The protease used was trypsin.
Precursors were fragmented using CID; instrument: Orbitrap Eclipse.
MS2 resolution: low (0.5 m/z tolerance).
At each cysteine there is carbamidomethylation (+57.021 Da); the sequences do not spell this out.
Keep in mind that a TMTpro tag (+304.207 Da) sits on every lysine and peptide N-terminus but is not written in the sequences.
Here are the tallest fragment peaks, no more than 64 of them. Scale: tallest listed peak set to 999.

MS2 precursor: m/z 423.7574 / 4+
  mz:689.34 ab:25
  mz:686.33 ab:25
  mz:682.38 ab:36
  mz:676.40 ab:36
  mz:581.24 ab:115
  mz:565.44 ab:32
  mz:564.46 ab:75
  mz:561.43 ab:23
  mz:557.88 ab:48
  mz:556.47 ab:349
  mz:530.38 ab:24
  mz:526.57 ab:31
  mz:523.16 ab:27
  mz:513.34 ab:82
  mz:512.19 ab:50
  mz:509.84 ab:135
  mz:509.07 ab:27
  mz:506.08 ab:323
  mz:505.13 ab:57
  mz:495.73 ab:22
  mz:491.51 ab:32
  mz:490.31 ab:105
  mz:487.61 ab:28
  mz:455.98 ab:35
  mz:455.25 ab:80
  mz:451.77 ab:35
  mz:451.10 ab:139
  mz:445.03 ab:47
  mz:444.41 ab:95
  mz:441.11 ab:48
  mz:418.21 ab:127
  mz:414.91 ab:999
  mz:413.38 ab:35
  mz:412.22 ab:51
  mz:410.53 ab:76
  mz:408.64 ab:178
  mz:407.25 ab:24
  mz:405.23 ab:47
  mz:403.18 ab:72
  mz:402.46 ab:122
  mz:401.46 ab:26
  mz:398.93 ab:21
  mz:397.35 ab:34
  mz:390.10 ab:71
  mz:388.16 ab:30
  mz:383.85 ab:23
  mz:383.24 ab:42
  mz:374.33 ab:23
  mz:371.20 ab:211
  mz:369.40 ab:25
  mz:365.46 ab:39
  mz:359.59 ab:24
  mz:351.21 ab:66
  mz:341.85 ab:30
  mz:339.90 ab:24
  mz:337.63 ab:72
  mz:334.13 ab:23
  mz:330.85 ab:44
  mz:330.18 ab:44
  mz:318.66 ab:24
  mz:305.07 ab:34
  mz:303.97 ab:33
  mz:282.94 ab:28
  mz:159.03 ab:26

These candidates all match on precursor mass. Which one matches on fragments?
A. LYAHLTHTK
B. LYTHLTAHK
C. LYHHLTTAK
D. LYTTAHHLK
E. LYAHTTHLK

Pick D, LYTTAHHLK. Matched ions (b and y): 8 for A, 11 for B, 8 for C, 14 for D and 10 for E.

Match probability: 0.99
Matched peaks: 451.10 = y1, 455.25 = y5^2, 506.08 = y6^2, 556.47 = y7^2, 418.21 = b1, 581.24 = b2, 682.38 = b3, 414.91 = b8^3